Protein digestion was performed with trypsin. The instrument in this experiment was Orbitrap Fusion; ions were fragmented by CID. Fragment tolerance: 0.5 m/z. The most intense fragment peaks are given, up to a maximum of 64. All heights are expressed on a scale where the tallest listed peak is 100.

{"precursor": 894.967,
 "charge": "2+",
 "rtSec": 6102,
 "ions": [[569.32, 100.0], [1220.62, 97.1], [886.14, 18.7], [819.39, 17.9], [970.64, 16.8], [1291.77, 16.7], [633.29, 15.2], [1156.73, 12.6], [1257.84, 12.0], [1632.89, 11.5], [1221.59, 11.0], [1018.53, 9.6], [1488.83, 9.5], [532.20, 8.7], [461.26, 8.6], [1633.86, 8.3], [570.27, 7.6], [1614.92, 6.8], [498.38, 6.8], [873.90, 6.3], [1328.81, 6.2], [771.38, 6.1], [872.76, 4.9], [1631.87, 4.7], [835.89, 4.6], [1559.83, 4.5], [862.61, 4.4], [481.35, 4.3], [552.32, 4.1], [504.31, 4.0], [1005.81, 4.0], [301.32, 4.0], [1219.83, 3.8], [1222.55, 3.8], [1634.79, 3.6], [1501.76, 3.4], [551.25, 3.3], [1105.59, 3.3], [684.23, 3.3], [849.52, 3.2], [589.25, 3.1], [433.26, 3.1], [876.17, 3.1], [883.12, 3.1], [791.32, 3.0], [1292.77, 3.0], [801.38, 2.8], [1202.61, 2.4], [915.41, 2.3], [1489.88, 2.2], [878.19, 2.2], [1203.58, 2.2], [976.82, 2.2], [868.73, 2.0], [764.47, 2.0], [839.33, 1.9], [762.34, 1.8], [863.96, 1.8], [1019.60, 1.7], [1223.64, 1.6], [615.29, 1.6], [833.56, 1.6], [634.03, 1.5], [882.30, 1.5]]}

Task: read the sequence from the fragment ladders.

The neutral mass of the precursor (m/z 894.967, 2+) is 1787.919 Da.

y ladder, starting at 19.018 for water plus a proton, read from the C-terminus:
y 498.38: +479.36 = an open gap
y 569.32: +70.94 = A
y 771.38: +202.06 = a gap that may be A + M, or D + S, or T + T (this step gives no order)
y 970.64: +199.26 = a gap that may be A + Q (this step gives no order)
y 1156.73: +186.09 = W
y 1257.84: +101.11 = T
y 1328.81: +70.97 = A
y 1488.83: +160.02 = C(+57.02)
Remainder from the last y ion to MH+: 300.10 = A with the terminal +229.16

From a start of one proton (1.007), the b ions read from the N-terminal end:
b1 301.32: +300.31 = A with the terminal +229.16
b2 461.26: +159.94 = C(+57.02)
b3 532.20: +70.94 = A
b4 633.29: +101.09 = T
b5 819.39: +186.10 = W
b7 1018.53: +199.14 = a gap that may be A + Q (this step gives no order)
b8 1105.59: +87.06 = S
b9 1220.62: +115.03 = D
b10 1291.77: +71.15 = A
b12 1501.76: +209.99 = a gap that may be L/I + P (this step gives no order)
b13 1614.92: +113.16 = L/I
From the final b ion to the whole peptide (MH+ minus water): 156.00 = R

What the steps support is (tmt)-AC(cam)ATW<gap 199.14>SDA<gap 209.99>LR; they leave the rest open. L = Leu or Ile.

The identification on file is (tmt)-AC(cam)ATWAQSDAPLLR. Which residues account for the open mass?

AQ accounts for the 199.14 gap (calc. 199.096).
PL accounts for the 209.99 gap (calc. 210.137).
Total: 1787.919 Da calculated, 1787.919 Da from the precursor.

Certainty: 99%
Identified fragments: {"301.32": "b1", "433.26": "a2", "461.26": "b2", "481.35": "y4-NH3", "498.38": "y4", "504.31": "a3", "532.20": "b3", "552.32": "y5-NH3", "569.32": "y5", "570.27": "y5 isotope", "615.29": "b4-H2O", "633.29": "b4", "771.38": "y7", "791.32": "a5", "801.38": "b5-H2O", "819.39": "b5", "862.61": "a6", "886.14": "parent-H2O^2", "970.64": "y9", "1018.53": "b7", "1019.60": "b7 isotope", "1105.59": "b8", "1156.73": "y10", "1202.61": "b9-H2O", "1220.62": "b9", "1221.59": "b9 isotope", "1257.84": "y11", "1291.77": "b10", "1292.77": "b10 isotope", "1328.81": "y12", "1488.83": "y13", "1489.88": "y13 isotope", "1501.76": "b12", "1614.92": "b13"}